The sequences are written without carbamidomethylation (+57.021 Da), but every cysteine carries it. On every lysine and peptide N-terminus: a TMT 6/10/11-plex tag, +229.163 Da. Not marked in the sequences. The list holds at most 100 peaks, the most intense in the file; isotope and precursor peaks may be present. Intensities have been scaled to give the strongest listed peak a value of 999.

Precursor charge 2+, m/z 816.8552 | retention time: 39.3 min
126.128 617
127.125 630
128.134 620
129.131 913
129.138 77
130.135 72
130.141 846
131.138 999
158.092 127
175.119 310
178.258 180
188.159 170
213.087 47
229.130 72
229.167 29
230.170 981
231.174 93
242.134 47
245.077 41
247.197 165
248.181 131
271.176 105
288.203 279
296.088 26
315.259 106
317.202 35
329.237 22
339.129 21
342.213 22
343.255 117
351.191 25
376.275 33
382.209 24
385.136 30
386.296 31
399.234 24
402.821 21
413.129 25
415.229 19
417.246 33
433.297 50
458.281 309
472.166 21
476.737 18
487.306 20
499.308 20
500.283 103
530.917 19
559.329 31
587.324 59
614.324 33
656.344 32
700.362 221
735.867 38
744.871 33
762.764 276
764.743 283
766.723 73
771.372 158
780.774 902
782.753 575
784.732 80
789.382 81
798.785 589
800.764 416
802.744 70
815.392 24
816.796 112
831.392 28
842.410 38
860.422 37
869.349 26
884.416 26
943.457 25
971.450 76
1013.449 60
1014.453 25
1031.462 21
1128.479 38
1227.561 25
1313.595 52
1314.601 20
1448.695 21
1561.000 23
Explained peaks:
175.119  y1
288.203  y2
417.246  y3
343.255  b1
458.281  b2
587.324  b3
869.349  b5
158.092  y1-NH3
271.176  y2-NH3
399.234  y3-H2O
500.283  y4-CH4SO
700.362  y6-CH4SO
815.392  y7-CH4SO
656.344  b4-H3PO4
771.372  b5-H3PO4
842.410  b6-H3PO4
971.450  b7-H3PO4
315.259  a1
559.329  a3
230.170  whole tag
126.128  reporter
127.125  reporter
128.134  reporter
129.131  reporter
129.138  reporter
130.135  reporter
130.141  reporter
131.138  reporter
231.174  whole tag 13C
Ranked matches:
1. LDES(+79.97)DAEM(+15.99)ELR (very high)
Formula: C60[13C]4H107N15[15N]O29PS | Cleavages seen: 7 of 10 | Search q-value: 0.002 | From protein: Very-long-chain (3R)-3-hydroxyacyl-CoA dehydratase 3 (HACD3, Q9P035) | Organism: Homo sapiens | Measured neutral mass: 1631.696 Da | Specificity: one end was not made by the enzyme

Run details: Taxonomy: Homo sapiens. Recorded for this sample: strain: SGBS; material: preadipocyte cells; extract: TiO2-enriched phosphopeptides; multiplexed conditions: control and GPR146 knockdown, 3 replicates each. Digestion protease: trypsin. Acquisition details: instrument Orbitrap Fusion Lumos, fragmentation HCD.